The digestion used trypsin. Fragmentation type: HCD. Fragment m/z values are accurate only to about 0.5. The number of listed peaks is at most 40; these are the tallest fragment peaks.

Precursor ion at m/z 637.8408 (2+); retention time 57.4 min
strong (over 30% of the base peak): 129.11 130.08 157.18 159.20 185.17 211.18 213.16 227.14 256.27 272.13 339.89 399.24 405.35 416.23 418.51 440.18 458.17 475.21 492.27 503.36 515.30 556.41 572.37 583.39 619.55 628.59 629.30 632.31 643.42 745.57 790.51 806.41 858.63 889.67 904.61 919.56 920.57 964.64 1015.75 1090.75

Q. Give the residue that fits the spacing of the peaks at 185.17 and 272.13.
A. gap=86.96; residue=serine (S); residue mass=87.03

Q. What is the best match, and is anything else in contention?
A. ALSNVFAPQEAK
Est. probability: 99%

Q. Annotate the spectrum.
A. 790.51 is y7, 185.17 is b2, 157.18 is a2, 129.11 is y1-H2O, 572.37 is y5, 643.42 is y6, 475.21 is y4, 272.13 is b3, 889.67 is y8, 632.31 is b6, 1090.75 is y10

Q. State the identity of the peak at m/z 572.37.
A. The peak at m/z 572.37 is assigned to y5, which represents the last 5 residues (PQEAK), charge 1+.

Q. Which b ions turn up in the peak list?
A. b2, b3 and b6.